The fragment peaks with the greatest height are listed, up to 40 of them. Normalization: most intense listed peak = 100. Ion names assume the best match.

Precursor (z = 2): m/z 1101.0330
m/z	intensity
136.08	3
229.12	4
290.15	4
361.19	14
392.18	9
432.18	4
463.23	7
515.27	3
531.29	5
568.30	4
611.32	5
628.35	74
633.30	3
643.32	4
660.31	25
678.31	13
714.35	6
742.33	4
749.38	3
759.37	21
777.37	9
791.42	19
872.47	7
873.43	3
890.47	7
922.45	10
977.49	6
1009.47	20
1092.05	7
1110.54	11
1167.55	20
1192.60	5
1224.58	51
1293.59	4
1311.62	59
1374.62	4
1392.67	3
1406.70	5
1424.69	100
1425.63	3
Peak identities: [(290.15, "y2 +DR"), (361.19, "y3 +A"), (531.29, "y5 +GI"), (628.35, "y6 +P"), (791.42, "y7 +Y"), (922.45, "y8 +M"), (1009.47, "y9 +S"), (1110.54, "y10 +T"), (1167.55, "y11 +G"), (1224.58, "y12 +G"), (1311.62, "y13 +S"), (1424.69, "y14 +L"), (229.12, "b2 +DL"), (392.18, "b3 +Y"), (463.23, "b4 +A"), (678.31, "b6 +NT"), (777.37, "b7 +V"), (890.47, "b8 +L"), (977.49, "b9 +S"), (1192.60, "b12 +GGT"), (611.32, "y6-NH3"), (1293.59, "y13-H2O"), (1406.70, "y14-H2O"), (660.31, "b6-H2O"), (759.37, "b7-H2O"), (872.47, "b8-H2O"), (873.43, "b8-NH3"), (1392.67, "b14-H2O"), (1092.05, "precursor-H2O²⁺"), (136.08, "Imm-Y")]
Top candidate: DLYANTVLSGGTSMYPGIADR
Est. probability: 0.98
Mods: none
Formula: C95H149N25O33S
Precursor error: +2.0 ppm
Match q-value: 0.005
Precursor neutral mass: 2200.051 Da
Residues whose order the peaks leave open: D1-L2, N5-T6, G17-I18, D20-R21

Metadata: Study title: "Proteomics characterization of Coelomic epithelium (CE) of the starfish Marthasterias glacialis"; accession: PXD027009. Proteome characterization of the arm coelomic epithelium of the starfish Marthasterias glacialis under non-regenerating (homeostatic) conditions. Epithelium from six animals was pooled into three biological replicates and analysed by IDA and SWATH-MS; no differential comparison was made. Sample details: organism: Marthasterias glacialis; material: arm perivisceral coelomic epithelium; health: non-regenerating; extract: water-soluble proteins (PBS). Protein digestion was performed with trypsin. What were the spectra measured on? TripleTOF 5600.